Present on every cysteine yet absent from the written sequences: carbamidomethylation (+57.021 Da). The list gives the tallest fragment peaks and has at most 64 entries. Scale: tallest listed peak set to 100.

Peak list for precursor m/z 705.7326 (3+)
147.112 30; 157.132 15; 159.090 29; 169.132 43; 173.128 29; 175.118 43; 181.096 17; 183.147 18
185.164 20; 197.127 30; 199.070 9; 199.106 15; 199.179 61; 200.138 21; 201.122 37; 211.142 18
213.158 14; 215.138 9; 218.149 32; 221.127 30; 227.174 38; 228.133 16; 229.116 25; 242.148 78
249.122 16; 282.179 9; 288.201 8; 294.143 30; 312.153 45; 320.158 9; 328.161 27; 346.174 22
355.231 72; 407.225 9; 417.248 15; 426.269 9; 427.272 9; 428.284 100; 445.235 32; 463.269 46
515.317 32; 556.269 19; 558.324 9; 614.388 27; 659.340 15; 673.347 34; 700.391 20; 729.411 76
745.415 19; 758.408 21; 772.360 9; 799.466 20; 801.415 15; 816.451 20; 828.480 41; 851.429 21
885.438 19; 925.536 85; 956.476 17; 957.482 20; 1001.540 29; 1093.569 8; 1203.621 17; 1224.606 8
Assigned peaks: 147.112: y1 +K | 218.149: y2 +A | 428.284: y4 +PL | 515.317: y5 +S | 614.388: y6 +V | 729.411: y7 +D | 828.480: y8 +V | 925.536: y9 +P | 463.269: y9++ | 1203.621: y11 +DY | 1001.540: y18++ | 227.174: b2 +LI | 355.231: b3 +Q | 700.391: b6 +PTF | 799.466: b7 +V | 200.138: y2-H2O | 201.122: y2-NH3 | 199.179: a2 | 169.132: int. PV-CO | 181.096: int. PT-H2O | 183.147: int. PL-CO | 185.164: int. VI-CO | 197.127: int. PV | 199.106: int. PT | 211.142: int. PL | 213.158: int. VI | 221.127: int. TF-CO | 229.116: int. ID | 242.148: int. IQ | 249.122: int. TF | 282.179: int. PLA | 312.153: int. PVD | 328.161: int. PTF-H2O | 346.174: int. PTF | 558.324: int. PTFVI | 673.347: int. PTFVID
Plausible peptides:
#1 LIQPTFVIDYPVDVSPLAK (near certain)
Monoisotopic mass: 2114.1663 Da
Backbone bonds with an ion: 14 of 18
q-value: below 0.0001
Protein match: lysine--tRNA ligase (PTTT1_LOCUS4460, A0A8J9SVP0)
Location: 280-298
Organism: Phaeodactylum tricornutum
Neutral mass: 2114.176 Da
Stretches of unproven order: P4-F6, D9-Y10, P16-L17

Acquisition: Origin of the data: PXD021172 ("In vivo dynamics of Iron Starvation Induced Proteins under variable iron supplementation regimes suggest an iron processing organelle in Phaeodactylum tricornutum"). The material is from Phaeodactylum tricornutum. Sample conditions: material: cells. Cleavage enzyme: trypsin. Source instrument: Q Exactive Plus.